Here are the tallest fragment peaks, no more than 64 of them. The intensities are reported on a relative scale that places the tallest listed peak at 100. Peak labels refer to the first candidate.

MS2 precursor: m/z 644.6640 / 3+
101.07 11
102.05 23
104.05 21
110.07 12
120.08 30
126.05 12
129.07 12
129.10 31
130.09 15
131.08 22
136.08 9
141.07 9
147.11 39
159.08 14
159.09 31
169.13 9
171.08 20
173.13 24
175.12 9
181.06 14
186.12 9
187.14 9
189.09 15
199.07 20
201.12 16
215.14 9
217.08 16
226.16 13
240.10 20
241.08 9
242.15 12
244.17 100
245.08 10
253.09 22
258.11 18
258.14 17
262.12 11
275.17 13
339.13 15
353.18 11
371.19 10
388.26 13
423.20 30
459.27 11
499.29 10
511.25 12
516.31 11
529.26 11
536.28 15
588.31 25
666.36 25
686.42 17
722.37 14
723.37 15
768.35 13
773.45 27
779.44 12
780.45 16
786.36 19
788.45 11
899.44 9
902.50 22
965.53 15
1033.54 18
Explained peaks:
101.07  Q immonium
102.05  a1
104.05  M immonium
129.10  y1-H2O
130.09  y1-NH3
147.11  y1
240.10  b2-H2O
241.08  b2-NH3
258.14  y2-NH3
275.17  y2
353.18  b3-H2O
371.19  b3
388.26  y3
499.29  y4-NH3
511.25  b5-H2O
516.31  y4
529.26  b5
686.42  y6
768.35  b7-H2O
773.45  y7
786.36  b7
899.44  b8
902.50  y8
1033.54  y9
Possible identities:
1. EQLSAQELMESGLQIQK | 0.99
Molecular formula: C81H138N22O30S
Precursor error: +1.6 ppm
Protein match: TP53-binding protein 1 (TP53BP1, Q12888)
Species: Homo sapiens
Stretches of unproven order: E1-L3, S4-A5, Q6-E7, G12-L13

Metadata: The study covers Homo sapiens and Mus musculus. Conditions of this sample: material: pancreatic islets. The sample was digested using trypsin. Fragmentation by HCD; spectra measured on Q Exactive.